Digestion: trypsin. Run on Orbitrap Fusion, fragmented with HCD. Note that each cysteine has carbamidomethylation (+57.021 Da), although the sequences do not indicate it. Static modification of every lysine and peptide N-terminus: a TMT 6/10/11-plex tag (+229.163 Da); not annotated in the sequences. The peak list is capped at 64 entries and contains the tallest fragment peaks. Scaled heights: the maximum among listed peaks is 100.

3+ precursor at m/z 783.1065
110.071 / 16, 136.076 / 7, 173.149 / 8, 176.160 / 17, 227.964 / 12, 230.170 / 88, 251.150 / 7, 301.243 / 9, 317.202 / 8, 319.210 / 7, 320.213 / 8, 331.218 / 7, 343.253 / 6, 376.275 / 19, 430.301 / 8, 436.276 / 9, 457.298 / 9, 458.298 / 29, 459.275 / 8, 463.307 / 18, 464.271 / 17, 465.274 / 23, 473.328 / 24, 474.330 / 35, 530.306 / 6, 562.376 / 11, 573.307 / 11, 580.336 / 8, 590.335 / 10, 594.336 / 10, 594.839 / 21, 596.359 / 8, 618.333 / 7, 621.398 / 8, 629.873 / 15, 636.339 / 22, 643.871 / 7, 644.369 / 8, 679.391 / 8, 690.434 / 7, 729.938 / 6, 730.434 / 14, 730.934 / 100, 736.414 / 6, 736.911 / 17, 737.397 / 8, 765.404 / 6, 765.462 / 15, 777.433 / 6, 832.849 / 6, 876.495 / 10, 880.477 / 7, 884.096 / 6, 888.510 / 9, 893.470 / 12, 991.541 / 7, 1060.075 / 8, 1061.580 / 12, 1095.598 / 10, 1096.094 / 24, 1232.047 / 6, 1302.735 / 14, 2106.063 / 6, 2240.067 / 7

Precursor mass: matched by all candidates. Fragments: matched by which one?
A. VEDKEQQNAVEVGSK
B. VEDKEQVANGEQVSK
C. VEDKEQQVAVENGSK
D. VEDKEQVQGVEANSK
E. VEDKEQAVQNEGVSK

The answer is B, VEDKEQVANGEQVSK. Looking at matched b and y ions, we get 5 for A, 13 for B, 5 for C, 10 for D and 8 for E.

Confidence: 99%
Annotation: y1 at 376.275, y2 at 463.307, y3 at 562.376, y4 at 690.434, y6 at 876.495, y8 at 1061.580, b3 at 573.307, b5^2 at 530.306, b6^2 at 594.336, b7^2 at 643.871, b8^2 at 679.391, b9^2 at 736.414, b12^2 at 893.470, y10-NH3^2 at 636.339, a1 at 301.243, prec-NH3^3 at 777.433, cleaved tag at 230.170, b7^2 isotope at 644.369